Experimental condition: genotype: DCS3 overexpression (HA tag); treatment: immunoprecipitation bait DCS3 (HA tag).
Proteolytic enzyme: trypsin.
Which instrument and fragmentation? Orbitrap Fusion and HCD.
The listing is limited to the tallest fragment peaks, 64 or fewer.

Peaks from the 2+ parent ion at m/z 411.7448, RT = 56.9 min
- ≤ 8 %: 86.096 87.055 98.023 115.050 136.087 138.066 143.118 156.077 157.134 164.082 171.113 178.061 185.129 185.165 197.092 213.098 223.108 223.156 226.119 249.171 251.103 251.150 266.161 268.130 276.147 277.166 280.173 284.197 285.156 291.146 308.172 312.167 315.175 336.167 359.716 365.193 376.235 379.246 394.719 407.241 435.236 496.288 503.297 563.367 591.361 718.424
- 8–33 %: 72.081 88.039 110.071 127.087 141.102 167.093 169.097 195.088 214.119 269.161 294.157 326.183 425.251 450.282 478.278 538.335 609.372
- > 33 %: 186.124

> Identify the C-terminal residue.
L/I, that is, leucine or isoleucine.

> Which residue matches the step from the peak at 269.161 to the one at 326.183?
Observed 57.022, residue mass 57.021, matched to glycine (G).

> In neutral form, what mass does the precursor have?
With 1.00728 as the proton mass, (m/z − 1.00728) × 2 = 821.475 Da.

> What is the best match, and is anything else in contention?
{"NVALVGHL": "almost certain, 99%"}

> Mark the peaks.
269.161 y2+, 326.183 y3+, 425.251 y4+, 538.335 y5+, 609.372 y6+, 214.119 b2+, 285.156 b3+, 251.150 y2-H2O+, 308.172 y3-H2O+, 407.241 y4-H2O+, 197.092 b2-NH3+, 268.130 b3-NH3+, 87.055 a1+, 186.124 a2+, 143.118 int VA-CO, 157.134 int AL-CO, 167.093 int GH-CO, 171.113 int VA, 185.129 int AL, 195.088 int GH, 284.197 int VAL, 294.157 int VGH, 72.081 V immonium, 86.096 L/I immonium, 110.071 H immonium

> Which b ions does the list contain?
b2 and b3.

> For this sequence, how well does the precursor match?
Calculated m/z 411.7452 implies an error of -1.1 ppm.

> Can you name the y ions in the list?
y2, y3, y4, y5 and y6.

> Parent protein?
110 kDa U5 small nuclear ribonucleoprotein component CLO (CLO, Q9LNC5), residues 140 to 147; number of other genes with the same peptide: 9.